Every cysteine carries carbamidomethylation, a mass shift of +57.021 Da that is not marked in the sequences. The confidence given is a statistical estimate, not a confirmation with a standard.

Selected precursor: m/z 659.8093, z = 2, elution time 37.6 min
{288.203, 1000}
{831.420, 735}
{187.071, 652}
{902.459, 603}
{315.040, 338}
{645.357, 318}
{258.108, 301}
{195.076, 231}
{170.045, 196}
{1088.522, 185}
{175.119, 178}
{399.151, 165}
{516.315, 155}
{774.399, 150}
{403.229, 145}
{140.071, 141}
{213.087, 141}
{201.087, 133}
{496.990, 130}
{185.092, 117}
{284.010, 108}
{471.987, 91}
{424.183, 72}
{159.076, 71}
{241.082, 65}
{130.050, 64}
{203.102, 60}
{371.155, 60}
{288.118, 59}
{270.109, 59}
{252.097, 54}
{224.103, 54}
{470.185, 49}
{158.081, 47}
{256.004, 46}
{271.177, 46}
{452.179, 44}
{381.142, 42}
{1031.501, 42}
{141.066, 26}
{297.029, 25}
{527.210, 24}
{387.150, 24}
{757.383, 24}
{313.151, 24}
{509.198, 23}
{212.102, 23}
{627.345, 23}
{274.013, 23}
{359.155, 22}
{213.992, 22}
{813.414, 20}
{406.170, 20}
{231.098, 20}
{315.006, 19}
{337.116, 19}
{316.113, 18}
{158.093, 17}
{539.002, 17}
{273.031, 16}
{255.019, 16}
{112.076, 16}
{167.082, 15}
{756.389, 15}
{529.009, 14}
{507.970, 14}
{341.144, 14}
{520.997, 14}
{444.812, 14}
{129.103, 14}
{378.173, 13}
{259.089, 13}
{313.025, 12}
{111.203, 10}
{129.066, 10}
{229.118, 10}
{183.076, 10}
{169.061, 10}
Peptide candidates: {"ETGEAGEELDLR": "very strong"}
Calculated mass: 1317.6048 Da | Intensity explained: 70% | Backbone bonds with an ion: 10 of 11 | Measured neutral mass: 1317.604 Da
Fragment annotation: y2 = 288.203; y7 = 831.420; internal-GE = 187.071; y8 = 902.459; y5 = 645.357; internal-GEA = 258.108; y10 = 1088.522; y1 = 175.119; b4-H2O = 399.151; y4 = 516.315; y6 = 774.399; y3 = 403.229; b2-H2O = 213.087; internal-EA = 201.087; internal-TG = 159.076; a2 = 203.102; b3 = 288.118; b3-H2O = 270.109; b5-H2O = 470.185; y2-NH3 = 271.177; y9 = 1031.501; internal-TG-H2O = 141.066; b6-H2O = 527.210; internal-EAGE = 387.150; y5-H2O = 627.345; internal-TGEA = 359.155; y7-H2O = 813.414; b2 = 231.098; internal-GEE = 316.113; y1-NH3 = 158.093; y6-H2O = 756.389; internal-AG = 129.066; internal-LD = 229.118; internal-EA-H2O = 183.076; internal-GE-H2O = 169.061

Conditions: The sample material stems from Homo sapiens. Note that fragmentation was by HCD.